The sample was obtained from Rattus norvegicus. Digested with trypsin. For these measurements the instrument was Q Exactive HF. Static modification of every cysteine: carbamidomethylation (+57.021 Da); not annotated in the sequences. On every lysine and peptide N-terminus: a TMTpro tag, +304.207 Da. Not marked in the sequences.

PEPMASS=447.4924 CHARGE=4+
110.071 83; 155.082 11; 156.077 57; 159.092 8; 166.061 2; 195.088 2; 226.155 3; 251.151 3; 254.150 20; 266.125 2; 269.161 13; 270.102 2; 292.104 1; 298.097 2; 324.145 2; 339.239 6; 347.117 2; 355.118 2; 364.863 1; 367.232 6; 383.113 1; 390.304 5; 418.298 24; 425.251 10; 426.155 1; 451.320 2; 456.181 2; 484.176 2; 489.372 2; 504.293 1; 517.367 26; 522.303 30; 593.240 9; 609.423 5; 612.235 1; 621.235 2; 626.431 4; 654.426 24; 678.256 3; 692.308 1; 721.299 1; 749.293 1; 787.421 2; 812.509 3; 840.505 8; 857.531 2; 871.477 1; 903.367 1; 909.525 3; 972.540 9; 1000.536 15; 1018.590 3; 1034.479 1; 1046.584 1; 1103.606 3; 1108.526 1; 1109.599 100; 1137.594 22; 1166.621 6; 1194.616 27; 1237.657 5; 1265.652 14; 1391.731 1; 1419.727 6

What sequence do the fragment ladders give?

Neutral precursor mass: 1785.940 Da, from m/z 447.4924 at charge 4+.

y series read C-terminus first; origin at water plus a proton (19.018):
y1 156.077: +137.059 = H
y2 269.161: +113.084 = L/I
y 425.251: +156.090 = a gap (could be R, or G + V, in either order)
y 522.303: +97.052 = P
y 787.421: +265.118 = a gap (could be H + Q, in either order)
From: last y ion; to: whole peptide (MH+); difference: 999.53 = a stretch of undetermined residues

b ions: N-terminus first, starting mass one proton (1.007):
b1 418.298: +417.291 = L/I with the terminal +304.21
b2 517.367: +99.069 = V
b3 654.426: +137.059 = H
b4 840.505: +186.079 = W
b5 1000.536: +160.031 = C(+57.02)
b6 1137.594: +137.058 = H
b7 1194.616: +57.022 = G
b8 1265.652: +71.036 = A
b10 1419.727: +154.075 = a gap (could be G + P, in either order)
Last b ion to MH+ minus water: 349.21 = a stretch of undetermined residues

Across the two ladders, b 1419.727 to the complement of y 425.251: 57.02 = G
Across the two ladders, b 1419.727 to the complement of y 269.161: 99.07 = V

Sequence matched: LVHWCHGAPGVIH (theoretical mass 1785.942 Da). The steps do not tell L from I, so the letters chosen there are not shown by the ladders.

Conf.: firm, 99%
Marked peaks: y1 at 156.077; y2 at 269.161; y4 at 425.251; y5 at 522.303; y8 at 787.421; b1 at 418.298; b2 at 517.367; b3 at 654.426; b4 at 840.505; b5 at 1000.536; b6 at 1137.594; b7 at 1194.616; b8 at 1265.652; b10 at 1419.727; y2-H2O at 251.151; a1 at 390.304; a2 at 489.372; a3 at 626.431; a4 at 812.509; a5 at 972.540; a6 at 1109.599; a7 at 1166.621; a8 at 1237.657; a10 at 1391.731; int PG at 155.082; int HG at 195.088; int PGV at 254.150; int HGA at 266.125; int CH-CO at 270.102; int CH at 298.097; int HW at 324.145; int WC at 347.117; int CHG at 355.118; int PGVI at 367.232; int CHGA at 426.155; int HWC at 484.176; int HWCH at 621.235; immonium H at 110.071; immonium W at 159.092